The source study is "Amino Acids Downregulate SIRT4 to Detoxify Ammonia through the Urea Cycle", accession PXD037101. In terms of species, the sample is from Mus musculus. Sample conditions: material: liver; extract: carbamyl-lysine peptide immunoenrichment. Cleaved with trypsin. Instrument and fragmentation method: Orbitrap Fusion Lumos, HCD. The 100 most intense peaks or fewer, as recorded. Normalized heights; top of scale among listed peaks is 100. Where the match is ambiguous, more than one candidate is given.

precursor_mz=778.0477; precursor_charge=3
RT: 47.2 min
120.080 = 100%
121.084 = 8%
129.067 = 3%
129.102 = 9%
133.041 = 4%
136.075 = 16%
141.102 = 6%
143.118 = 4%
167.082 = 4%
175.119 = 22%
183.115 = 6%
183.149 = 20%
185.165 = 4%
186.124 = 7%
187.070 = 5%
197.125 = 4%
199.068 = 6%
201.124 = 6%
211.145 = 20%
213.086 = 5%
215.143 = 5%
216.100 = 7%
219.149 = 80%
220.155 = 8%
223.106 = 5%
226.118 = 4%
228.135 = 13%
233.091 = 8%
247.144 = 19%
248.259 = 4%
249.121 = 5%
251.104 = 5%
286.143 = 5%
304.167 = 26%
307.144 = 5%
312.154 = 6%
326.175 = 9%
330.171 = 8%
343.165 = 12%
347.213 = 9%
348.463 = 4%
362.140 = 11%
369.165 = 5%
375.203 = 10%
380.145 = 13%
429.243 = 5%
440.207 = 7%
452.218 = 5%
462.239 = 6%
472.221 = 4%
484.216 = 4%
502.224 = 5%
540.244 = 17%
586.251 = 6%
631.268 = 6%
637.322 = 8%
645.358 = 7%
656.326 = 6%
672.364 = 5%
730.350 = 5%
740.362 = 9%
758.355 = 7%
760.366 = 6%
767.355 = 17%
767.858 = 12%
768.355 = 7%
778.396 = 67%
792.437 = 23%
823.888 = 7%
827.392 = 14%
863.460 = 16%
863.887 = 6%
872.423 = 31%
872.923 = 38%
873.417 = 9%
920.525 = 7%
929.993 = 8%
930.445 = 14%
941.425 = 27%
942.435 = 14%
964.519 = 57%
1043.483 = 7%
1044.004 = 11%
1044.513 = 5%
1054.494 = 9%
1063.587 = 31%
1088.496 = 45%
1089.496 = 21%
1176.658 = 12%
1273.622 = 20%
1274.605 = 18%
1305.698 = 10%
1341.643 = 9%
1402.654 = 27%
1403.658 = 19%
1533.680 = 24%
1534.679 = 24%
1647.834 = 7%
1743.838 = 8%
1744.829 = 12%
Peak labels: {"120.080": "immonium F", "121.084": "immonium F isotope", "129.067": "GA internal", "136.075": "immonium Y", "175.119": "y1", "183.149": "PI-CO internal", "201.124": "SI internal", "211.145": "PI internal", "213.086": "DP internal", "219.149": "a2", "220.155": "a2 isotope", "223.106": "SY-CO internal", "228.135": "VGA internal", "233.091": "SY-H2O internal", "247.144": "b2", "251.104": "SY internal", "304.167": "b3", "312.154": "VDP internal", "375.203": "b4", "462.239": "EK(cam)F internal", "540.244": "y4", "637.322": "y10++", "740.362": "y6", "758.355": "y12-H2O++", "767.355": "y12++", "767.858": "y12++ isotope", "768.355": "y12++ 2nd isotope", "823.888": "y13++", "827.392": "y7", "872.423": "y14++", "872.923": "y14++ isotope", "873.417": "y14++ 2nd isotope", "941.425": "y8", "942.435": "y8 isotope", "1043.483": "y18++", "1088.496": "y9", "1089.496": "y9 isotope", "1273.622": "y10", "1402.654": "y11", "1403.658": "y11 isotope", "1533.680": "y12", "1534.679": "y12 isotope", "1743.838": "y14", "1744.829": "y14 isotope"}
Peptide: FVGAVDPIMEK(cam)FNSSISYDR
Assignment confidence: good
PTMs: carbamidomethylation on K11; Molecular formula: C104H158N26O33S; Calculated monoisotopic mass: 2331.1205 Da; Mass error: +0.3 ppm; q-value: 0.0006; Protein match: Argininosuccinate lyase (Asl, Q91YI0); Location: 13-32; Organism: Mus musculus; Measured neutral mass: 2331.121 Da; Residues the ladder does not order: F1-V2, V5-D6, S15-I16, S17-D19